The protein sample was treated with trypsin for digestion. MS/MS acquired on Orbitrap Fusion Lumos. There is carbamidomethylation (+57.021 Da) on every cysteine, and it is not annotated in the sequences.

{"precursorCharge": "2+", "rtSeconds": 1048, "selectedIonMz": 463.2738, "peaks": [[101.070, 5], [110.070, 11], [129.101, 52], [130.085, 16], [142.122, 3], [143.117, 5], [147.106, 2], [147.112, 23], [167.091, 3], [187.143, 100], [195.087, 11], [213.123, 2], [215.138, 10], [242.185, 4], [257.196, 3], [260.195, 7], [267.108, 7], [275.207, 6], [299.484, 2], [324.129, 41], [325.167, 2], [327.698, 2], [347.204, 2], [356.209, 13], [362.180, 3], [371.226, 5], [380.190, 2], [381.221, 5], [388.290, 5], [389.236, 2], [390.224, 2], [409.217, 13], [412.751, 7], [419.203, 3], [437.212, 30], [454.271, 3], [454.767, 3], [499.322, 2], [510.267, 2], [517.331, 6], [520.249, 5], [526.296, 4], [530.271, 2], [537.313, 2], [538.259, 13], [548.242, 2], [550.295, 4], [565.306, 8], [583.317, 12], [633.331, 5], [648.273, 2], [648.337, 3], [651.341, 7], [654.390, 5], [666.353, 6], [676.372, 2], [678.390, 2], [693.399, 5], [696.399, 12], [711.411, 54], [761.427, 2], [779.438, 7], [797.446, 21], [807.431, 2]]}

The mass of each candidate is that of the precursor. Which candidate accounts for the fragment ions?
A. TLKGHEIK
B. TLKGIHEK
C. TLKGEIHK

Final answer: A, TLKGHEIK. Matches among the b and y ions: 13 for A, 9 for B and 9 for C.

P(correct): 0.99
Peaks accounted for: imm(H) 110.070; y1-H2O 129.101; y1-NH3 130.085; y1 147.112; internal-GH-CO 167.091; a2 187.143; internal-GH 195.087; b2 215.138; y2-H2O 242.185; y2 260.195; internal-HE 267.108; internal-GHE 324.129; b6-NH3 2+ 325.167; y6-H2O 2+ 347.204; y6 2+ 356.209; internal-HEI-H2O 362.180; y3-H2O 371.226; internal-HEI 380.190; b7-H2O 2+ 381.221; y3 389.236; b7 2+ 390.224; y7 2+ 412.751; internal-GHEI 437.212; p-H2O 2+ 454.271; y4 526.296; b5 537.313; y5-H2O 565.306; y5 583.317; b6-H2O 648.337; b6 666.353; y6-H2O 693.399; y6 711.411; b7-H2O 761.427; b7 779.438